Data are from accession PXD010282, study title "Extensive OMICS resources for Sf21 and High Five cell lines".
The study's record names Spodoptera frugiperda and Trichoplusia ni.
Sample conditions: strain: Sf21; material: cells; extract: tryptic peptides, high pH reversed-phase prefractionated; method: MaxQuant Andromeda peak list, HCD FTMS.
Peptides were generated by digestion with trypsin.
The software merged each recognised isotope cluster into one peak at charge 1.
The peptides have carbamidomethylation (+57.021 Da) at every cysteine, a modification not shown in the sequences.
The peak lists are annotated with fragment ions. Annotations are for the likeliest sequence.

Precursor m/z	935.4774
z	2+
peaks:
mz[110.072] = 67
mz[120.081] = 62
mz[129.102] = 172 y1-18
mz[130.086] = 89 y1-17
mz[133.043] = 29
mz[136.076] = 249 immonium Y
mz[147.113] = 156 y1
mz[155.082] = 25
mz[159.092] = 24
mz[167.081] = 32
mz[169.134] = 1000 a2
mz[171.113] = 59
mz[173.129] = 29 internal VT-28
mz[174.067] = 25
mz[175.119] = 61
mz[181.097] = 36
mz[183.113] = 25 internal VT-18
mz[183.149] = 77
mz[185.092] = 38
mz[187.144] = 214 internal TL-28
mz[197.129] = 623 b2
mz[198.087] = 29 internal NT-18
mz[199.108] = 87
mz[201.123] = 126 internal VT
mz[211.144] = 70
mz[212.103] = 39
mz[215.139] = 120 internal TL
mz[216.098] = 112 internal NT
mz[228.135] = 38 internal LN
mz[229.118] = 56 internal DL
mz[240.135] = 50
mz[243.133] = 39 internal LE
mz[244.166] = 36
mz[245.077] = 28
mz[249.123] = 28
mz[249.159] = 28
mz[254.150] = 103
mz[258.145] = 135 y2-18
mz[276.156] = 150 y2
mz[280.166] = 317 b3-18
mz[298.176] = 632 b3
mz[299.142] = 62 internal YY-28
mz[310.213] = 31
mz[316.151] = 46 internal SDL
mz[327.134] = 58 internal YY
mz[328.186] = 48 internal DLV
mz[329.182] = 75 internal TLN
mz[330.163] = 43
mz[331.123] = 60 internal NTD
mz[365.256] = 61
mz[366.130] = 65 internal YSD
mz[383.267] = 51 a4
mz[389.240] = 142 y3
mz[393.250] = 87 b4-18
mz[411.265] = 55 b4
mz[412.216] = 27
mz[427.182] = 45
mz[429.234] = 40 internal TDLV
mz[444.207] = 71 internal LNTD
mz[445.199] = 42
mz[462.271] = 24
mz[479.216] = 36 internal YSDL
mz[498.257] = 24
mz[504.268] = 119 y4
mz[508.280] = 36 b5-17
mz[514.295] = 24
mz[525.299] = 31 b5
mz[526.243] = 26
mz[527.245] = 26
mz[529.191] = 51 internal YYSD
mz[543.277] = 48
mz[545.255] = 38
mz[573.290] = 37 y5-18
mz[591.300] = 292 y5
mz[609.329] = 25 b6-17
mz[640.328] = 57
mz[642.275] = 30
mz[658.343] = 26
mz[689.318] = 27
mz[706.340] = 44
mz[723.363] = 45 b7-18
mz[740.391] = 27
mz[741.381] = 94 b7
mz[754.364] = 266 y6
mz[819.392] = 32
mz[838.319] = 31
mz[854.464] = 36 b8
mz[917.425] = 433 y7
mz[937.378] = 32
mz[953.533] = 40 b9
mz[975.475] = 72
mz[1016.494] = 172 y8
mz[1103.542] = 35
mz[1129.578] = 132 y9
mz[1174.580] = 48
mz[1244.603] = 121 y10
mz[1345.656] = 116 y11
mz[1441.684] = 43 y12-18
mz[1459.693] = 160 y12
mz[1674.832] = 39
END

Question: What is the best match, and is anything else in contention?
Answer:
* PVTLNTDLVYYSDLEK 99%

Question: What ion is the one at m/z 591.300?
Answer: It is y5 at m/z 591.300: the last 5 residues (SDLEK), charge 1+.

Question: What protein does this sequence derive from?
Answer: Sulfhydryl oxidase (LOC118265187, A0A9R0F619, Spodoptera frugiperda), residues 297 to 312 (other genes whose proteins hold it: 1).

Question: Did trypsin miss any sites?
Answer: The peptide contains none.